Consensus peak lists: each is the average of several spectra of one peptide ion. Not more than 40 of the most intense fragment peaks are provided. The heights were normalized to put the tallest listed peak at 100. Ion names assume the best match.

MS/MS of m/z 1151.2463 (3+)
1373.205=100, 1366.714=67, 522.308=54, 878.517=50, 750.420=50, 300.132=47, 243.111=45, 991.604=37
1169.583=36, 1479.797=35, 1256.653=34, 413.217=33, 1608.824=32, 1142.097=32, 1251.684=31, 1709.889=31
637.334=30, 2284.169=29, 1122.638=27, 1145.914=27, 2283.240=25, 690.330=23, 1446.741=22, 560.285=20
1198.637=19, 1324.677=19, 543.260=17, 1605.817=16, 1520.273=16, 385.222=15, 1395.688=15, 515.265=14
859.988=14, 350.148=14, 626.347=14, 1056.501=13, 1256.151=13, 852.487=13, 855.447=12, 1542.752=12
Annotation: 522.308 (y4), 637.334 (y5 +D), 750.420 (y6 +L), 878.517 (y7 +K), 991.604 (y8 +L), 1122.638 (y9 +M), 1251.684 (y10 +E), 626.347 (y10(2+)), 1366.714 (y11 +D), 1479.797 (y12 +I), 1709.889 (y14 +TE), 855.447 (y14(2+)), 1142.097 (y19(2+)), 1198.637 (y20(2+) +L), 1256.151 (y21(2+) +D), 1324.677 (y22(2+) +H), 1373.205 (y23(2+) +P), 1446.741 (y24(2+) +F), 1520.273 (y25(2+) +F), 243.111 (b2 +NQ), 300.132 (b3 +G), 413.217 (b4 +L), 560.285 (b5 +F), 1056.501 (b9), 1169.583 (b10 +L), 1395.688 (b12 +PE), 1542.752 (b13 +F), 543.260 (b5-NH3), 690.330 (b6-NH3), 385.222 (a4), 350.148 (int. PHD), 1256.653 (y21(2+)+i)
Peptide matches:
* NQGLFFPHDLPEFSLTEIDEMLKLDFVTR	0.99
Modifications: none; Molecular formula: C159H239N37O47S; Calculated mass: 3450.7170 Da; Share of listed intensity explained: 85%; Source protein: Threonine synthase (thrC, P00934); Order not fixed by the main ion series: N1-Q2, P11-E12, S14-L15, T16-E17, F26-R29

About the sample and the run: The sample derives from Escherichia coli. The fragmentation method was HCD.